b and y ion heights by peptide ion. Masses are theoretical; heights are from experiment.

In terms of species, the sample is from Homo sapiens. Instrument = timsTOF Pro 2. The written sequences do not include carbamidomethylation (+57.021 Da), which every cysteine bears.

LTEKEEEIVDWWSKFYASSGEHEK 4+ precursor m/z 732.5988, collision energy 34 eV
[
1) 387.175,100 = y7++
2) 413.214,31 = y3
3) 486.748,32 = b8++
4) 504.225,78 = y9++
5) 599.278,18 = y5
6) 601.319,15 = b5
7) 685.323,91 = y12++
8) 686.310,88 = y6
9) 773.342,65 = y7
10) 778.362,53 = y13++
11) 844.380,16 = y8
12) 859.404,69 = b7
13) 928.916,35 = y15++
14) 972.488,18 = b8
15) 1007.443,29 = y9
16) 1034.992,59 = y17++
17) 1042.504,49 = b16++
18) 1154.511,97 = y10
19) 1186.584,15 = b10
]

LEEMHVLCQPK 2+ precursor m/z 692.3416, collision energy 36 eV
[
1) 244.166,75 = y2
2) 372.177,100 = b3
3) 503.217,31 = b4
4) 532.255,16 = y4
5) 640.276,48 = b5
6) 645.339,13 = y5
7) 739.344,70 = b6
8) 744.407,73 = y6
9) 852.428,13 = b7
10) 881.466,32 = y7
11) 1012.459,14 = b8
12) 1140.518,49 = b9
13) 1141.549,26 = y9
]

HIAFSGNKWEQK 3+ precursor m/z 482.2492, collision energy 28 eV
[
1) 251.150,30 = b2
2) 404.214,100 = y3
3) 469.256,36 = b4
4) 488.746,82 = y8++
5) 556.288,37 = b5
6) 562.280,55 = y9++
7) 590.293,66 = y4
8) 597.799,36 = y10++
9) 613.309,45 = b6
10) 727.352,15 = b7
11) 889.453,36 = y7
12) 976.485,51 = y8
]

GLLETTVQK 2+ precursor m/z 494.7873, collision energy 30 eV
[
1) 275.171,22 = y2
2) 374.240,70 = y3
3) 413.239,22 = b4
4) 475.287,52 = y4
5) 514.287,24 = b5
6) 576.335,100 = y5
7) 705.378,50 = y6
8) 818.462,33 = y7
]

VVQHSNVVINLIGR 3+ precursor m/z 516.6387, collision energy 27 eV
[
1) 232.140,36 = y2
2) 333.172,26 = b6++
3) 345.224,50 = y3
4) 382.706,8 = b7++
5) 458.309,21 = y4
6) 464.262,44 = b4
7) 488.782,37 = b9++
8) 551.294,21 = b5
9) 572.352,76 = y5
10) 665.337,36 = b6
11) 685.436,100 = y6
12) 764.405,58 = b7
13) 784.504,8 = y7
14) 863.473,80 = b8
15) 883.572,17 = y8
16) 976.557,28 = b9
17) 1090.600,20 = b10
]

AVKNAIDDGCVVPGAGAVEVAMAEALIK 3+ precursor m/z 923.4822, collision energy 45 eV
[
1) 444.318,17 = y4
2) 484.288,47 = b5
3) 644.398,85 = y6
4) 712.399,20 = b7
5) 762.877,58 = b16++
6) 763.916,80 = y16++
7) 775.438,100 = y7
8) 798.396,39 = b17++
9) 827.426,37 = b8
10) 846.475,97 = y8
11) 1044.478,39 = b10
12) 1074.586,92 = y10
13) 1143.546,19 = b11
14) 1242.615,81 = b12
15) 1301.713,37 = y13
16) 1526.825,22 = y16
]

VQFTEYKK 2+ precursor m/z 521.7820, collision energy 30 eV
[
1) 228.134,43 = b2
2) 275.208,82 = y2
3) 438.271,100 = y3
4) 567.314,24 = y4
5) 668.361,21 = y5
6) 815.430,85 = y6
7) 943.488,25 = y7
]

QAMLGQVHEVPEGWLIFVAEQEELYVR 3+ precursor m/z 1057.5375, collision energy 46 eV
[
1) 331.143,100 = b3
2) 340.192,80 = y5++
3) 437.251,62 = y3
4) 1065.521,72 = y8
5) 1093.546,35 = b10
6) 1382.695,62 = y11
7) 1608.863,17 = y13
]

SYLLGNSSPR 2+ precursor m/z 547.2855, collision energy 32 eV
[
1) 251.103,27 = b2
2) 272.172,35 = y2
3) 359.204,28 = y3
4) 364.187,19 = b3
5) 446.236,24 = y4
6) 560.279,35 = y5
7) 617.300,81 = y6
8) 730.384,100 = y7
9) 843.468,51 = y8
]

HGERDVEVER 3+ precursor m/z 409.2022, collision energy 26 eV
[
1) 240.619,6 = b4++
2) 298.133,28 = b5++
3) 304.162,5 = y2
4) 324.130,8 = b3
5) 347.667,20 = b6++
6) 403.230,12 = y3
7) 412.188,13 = b7++
8) 451.738,10 = y7++
9) 461.723,10 = b8++
10) 480.231,8 = b4
11) 516.259,19 = y8++
12) 532.273,24 = y4
13) 544.770,100 = y9++
14) 595.258,2 = b5
15) 631.341,16 = y5
16) 694.327,5 = b6
17) 746.368,5 = y6
18) 823.369,12 = b7
19) 922.438,9 = b8
]

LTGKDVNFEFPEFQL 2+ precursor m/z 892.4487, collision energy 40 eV
[
1) 260.160,23 = y2
2) 407.229,27 = y3
3) 515.282,9 = b5
4) 536.271,9 = y4
5) 614.351,54 = b6
6) 633.324,100 = y5
7) 728.394,32 = b7
8) 780.393,32 = y6
9) 875.462,19 = b8
10) 909.435,4 = y7
11) 1004.505,23 = b9
12) 1056.504,5 = y8
13) 1151.573,45 = b10
14) 1170.547,9 = y9
15) 1377.668,12 = b12
16) 1524.737,4 = b13
17) 1569.758,4 = y13
]

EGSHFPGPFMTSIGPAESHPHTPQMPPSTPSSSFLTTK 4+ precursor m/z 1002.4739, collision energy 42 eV
[
1) 349.208,75 = y3
2) 405.182,57 = b8++
3) 478.717,63 = b9++
4) 558.231,62 = b5
5) 594.761,30 = b11++
6) 626.825,100 = y12++
7) 675.351,92 = y13++
8) 712.305,14 = b7
9) 723.330,33 = b14++
10) 1021.007,14 = y19++
11) 1133.052,14 = y21++
12) 1197.573,13 = y22++
13) 1310.129,13 = y25++
14) 1349.695,95 = y13
15) 1366.671,39 = y26++
16) 1445.652,36 = b14
17) 1460.711,49 = y28++
]

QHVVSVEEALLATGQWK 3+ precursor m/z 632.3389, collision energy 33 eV
[
1) 266.125,23 = b2
2) 333.192,58 = y2
3) 365.193,23 = b3
4) 390.206,11 = b7++
5) 454.727,52 = b8++
6) 464.262,31 = b4
7) 490.246,29 = b9++
8) 518.272,100 = y4
9) 551.294,45 = b5
10) 603.330,8 = b11++
11) 619.320,84 = y5
12) 650.362,36 = b6
13) 690.357,69 = y6
14) 779.405,39 = b7
15) 803.441,35 = y7
16) 908.447,34 = b8
17) 916.525,9 = y8
18) 979.484,94 = b9
19) 1092.568,11 = b10
20) 1116.605,18 = y10
]

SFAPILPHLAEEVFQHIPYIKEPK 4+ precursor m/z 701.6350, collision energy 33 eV
[
1) 235.108,24 = b2
2) 244.166,16 = y2
3) 251.155,6 = y4++
4) 306.145,35 = b3
5) 437.755,20 = y7++
6) 494.297,6 = y8++
7) 501.303,32 = y4
8) 516.282,22 = b5
9) 562.827,29 = y9++
10) 614.387,14 = y5
11) 626.856,22 = y10++
12) 629.366,14 = b6
13) 700.390,49 = y11++
14) 726.419,13 = b7
15) 777.451,6 = y6
16) 874.503,36 = y7
17) 878.967,24 = y14++
18) 914.486,16 = y15++
19) 971.028,18 = y16++
20) 976.561,16 = b9
21) 987.587,35 = y8
22) 1039.557,8 = y17++
23) 1088.083,100 = y18++
24) 1095.573,17 = b19++
25) 1144.625,13 = y19++
26) 1249.694,29 = y21++
27) 1252.705,13 = y10
28) 1679.879,6 = b15
]